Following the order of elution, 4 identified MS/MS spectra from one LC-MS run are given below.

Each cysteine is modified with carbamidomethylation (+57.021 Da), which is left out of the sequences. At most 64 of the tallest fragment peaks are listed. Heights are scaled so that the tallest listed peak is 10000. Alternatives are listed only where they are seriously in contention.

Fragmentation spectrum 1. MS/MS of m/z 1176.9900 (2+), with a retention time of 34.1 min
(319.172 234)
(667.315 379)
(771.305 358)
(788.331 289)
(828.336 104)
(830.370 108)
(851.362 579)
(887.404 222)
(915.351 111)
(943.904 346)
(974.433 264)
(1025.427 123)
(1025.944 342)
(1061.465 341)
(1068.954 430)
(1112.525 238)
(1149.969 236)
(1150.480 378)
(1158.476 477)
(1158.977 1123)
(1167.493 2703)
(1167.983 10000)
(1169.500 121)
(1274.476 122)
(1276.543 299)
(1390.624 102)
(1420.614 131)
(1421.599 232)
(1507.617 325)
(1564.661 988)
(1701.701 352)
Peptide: QSSYGQHGSGSSQSSGYGQYGSR as its M+1 isotope
Reliability: fairly confident, 85%
Also possible: none of these [doubtful, 15%]
Modifications: none; Calculated mass: 2350.9799 Da; Share of listed intensity explained: 85%; Bonds covered: 14 of 22
Assignments:
319.172: y3
667.315: y6
771.305: b7-NH3
788.331: b7
828.336: b8-NH3
830.370: y7
851.362: y17^2
887.404: y8
915.351: b9-NH3
943.904: y19^2
974.433: y9
1025.427: y20^2
1061.465: y10
1068.954: y21^2
1167.493: p-H2O^2
1167.983: p-NH3^2
1276.543: y12
1420.614: y14
1507.617: y15
1564.661: y16
1701.701: y17

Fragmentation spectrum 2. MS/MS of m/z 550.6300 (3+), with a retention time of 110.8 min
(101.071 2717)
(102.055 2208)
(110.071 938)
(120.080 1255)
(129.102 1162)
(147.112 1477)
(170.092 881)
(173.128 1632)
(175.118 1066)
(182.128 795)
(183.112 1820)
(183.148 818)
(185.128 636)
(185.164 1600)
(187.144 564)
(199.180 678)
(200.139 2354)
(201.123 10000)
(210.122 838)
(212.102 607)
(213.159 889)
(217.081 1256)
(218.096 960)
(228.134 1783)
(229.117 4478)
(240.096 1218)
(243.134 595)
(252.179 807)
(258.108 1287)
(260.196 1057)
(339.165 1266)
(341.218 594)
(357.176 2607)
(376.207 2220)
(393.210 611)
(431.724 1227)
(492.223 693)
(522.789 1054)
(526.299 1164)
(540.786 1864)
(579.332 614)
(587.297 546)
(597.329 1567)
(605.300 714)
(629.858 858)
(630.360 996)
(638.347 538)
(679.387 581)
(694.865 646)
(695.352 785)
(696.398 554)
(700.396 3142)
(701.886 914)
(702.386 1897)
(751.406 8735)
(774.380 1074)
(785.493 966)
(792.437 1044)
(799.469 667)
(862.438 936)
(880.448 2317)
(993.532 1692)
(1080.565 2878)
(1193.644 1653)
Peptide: VEQVLSLEPQHELK as its M+1 isotope
Reliability: fairly confident, 90%
Modifications: none; Calculated mass: 1647.8832 Da; Share of listed intensity explained: 71%; Bonds covered: 10 of 13
Assignments:
101.071: imm. Q
102.055: imm. E
110.071: imm. H
129.102: y1-H2O
147.112: y1
185.164: VL-CO internal
200.139: QV-CO internal
201.123: a2
213.159: VL internal
228.134: QV internal
229.117: b2
240.096: EQ-H2O internal
243.134: LE internal
258.108: EQ internal
260.196: y2
339.165: b3-H2O
341.218: QVL internal
357.176: b3
376.207: y6^2
431.724: y7-H2O^2
526.299: y4
540.786: y9^2
597.329: y10^2
605.300: PQHEL internal
638.347: b6-H2O
695.352: b12^2
701.886: y12-H2O^2
702.386: y12-H2O^2 13C
751.406: y6
862.438: y7-H2O
880.448: y7
993.532: y8
1080.565: y9
1193.644: y10

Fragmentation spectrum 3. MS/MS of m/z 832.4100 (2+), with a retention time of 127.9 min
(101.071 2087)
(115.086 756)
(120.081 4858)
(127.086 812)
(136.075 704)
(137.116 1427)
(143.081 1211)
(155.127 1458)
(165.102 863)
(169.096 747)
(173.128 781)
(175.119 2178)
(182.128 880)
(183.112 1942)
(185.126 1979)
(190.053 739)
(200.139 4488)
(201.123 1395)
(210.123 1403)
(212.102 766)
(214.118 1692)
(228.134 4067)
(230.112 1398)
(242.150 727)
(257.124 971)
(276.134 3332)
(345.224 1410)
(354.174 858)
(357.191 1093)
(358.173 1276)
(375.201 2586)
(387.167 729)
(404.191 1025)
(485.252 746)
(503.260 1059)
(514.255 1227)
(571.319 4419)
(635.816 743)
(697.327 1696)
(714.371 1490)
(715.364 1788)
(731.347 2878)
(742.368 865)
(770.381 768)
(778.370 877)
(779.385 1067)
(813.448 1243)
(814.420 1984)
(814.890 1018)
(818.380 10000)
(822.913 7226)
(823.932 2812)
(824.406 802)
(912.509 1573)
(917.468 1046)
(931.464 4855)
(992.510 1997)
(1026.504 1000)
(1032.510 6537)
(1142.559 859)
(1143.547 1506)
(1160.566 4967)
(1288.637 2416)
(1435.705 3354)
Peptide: QVFQQTISCPEGLR as its M+1 isotope
Reliability: fairly confident, 90%
Modifications: only the fixed ones; Calculated mass: 1661.8195 Da; Share of listed intensity explained: 70%; Bonds covered: 10 of 13
Assignments:
101.071: a1
120.081: imm. F
173.128: IS-CO internal
175.119: y1
183.112: IS-H2O internal
200.139: a2
201.123: IS internal
210.123: b2-H2O
212.102: QT-H2O internal
228.134: b2
230.112: QT internal
257.124: QQ internal
276.134: FQ internal
345.224: y3
357.191: b3-H2O
358.173: b3-NH3
375.201: b3
404.191: FQQ internal
485.252: b4-H2O
503.260: b4
571.319: y5
635.816: y11-H2O^2
731.347: y6
818.380: y7
822.913: p-H2O^2
931.464: y8
1032.510: y9
1142.559: y10-H2O
1143.547: y10-NH3
1160.566: y10
1288.637: y11
1435.705: y12

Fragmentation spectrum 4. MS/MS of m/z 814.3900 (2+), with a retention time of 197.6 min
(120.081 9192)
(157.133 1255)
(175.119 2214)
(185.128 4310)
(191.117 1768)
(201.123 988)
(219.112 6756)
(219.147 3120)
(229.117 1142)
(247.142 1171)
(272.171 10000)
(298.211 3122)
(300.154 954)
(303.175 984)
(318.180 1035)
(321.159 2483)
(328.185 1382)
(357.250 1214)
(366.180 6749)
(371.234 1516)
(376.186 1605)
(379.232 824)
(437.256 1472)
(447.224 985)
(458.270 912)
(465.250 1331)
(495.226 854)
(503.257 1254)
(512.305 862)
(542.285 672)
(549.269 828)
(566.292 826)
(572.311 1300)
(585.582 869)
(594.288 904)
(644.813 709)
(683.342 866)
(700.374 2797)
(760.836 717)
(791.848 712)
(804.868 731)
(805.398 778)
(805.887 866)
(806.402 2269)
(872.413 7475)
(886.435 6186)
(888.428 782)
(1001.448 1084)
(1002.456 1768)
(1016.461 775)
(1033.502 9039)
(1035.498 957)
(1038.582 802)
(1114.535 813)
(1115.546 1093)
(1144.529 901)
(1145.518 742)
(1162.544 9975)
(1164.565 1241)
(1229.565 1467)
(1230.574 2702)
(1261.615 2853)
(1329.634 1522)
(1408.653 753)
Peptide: FAFVEFADQNSVPR as its M+1 isotope
Reliability: fairly confident, 90%
Modifications: none; Calculated mass: 1625.7838 Da; Share of listed intensity explained: 62%; Bonds covered: 10 of 13
Assignments:
120.081: imm. F
175.119: y1
191.117: a2
201.123: VE-CO internal
219.112: b2
219.147: FV-CO internal
229.117: VE internal
247.142: FV internal
272.171: y2
318.180: AFV internal
366.180: b3
376.186: FVE internal
437.256: a4
447.224: AFVE internal
458.270: y4
465.250: b4
566.292: a5
572.311: y5
594.288: b5
683.342: y6-NH3
700.374: y6
886.435: y8
1033.502: y9
1144.529: y10-H2O
1145.518: y10-NH3
1162.544: y10
1261.615: y11

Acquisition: The sample analysed here came from Homo sapiens. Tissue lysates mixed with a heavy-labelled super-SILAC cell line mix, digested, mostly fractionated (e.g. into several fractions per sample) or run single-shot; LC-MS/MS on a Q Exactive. enzyme=trypsin. Fragmented using HCD.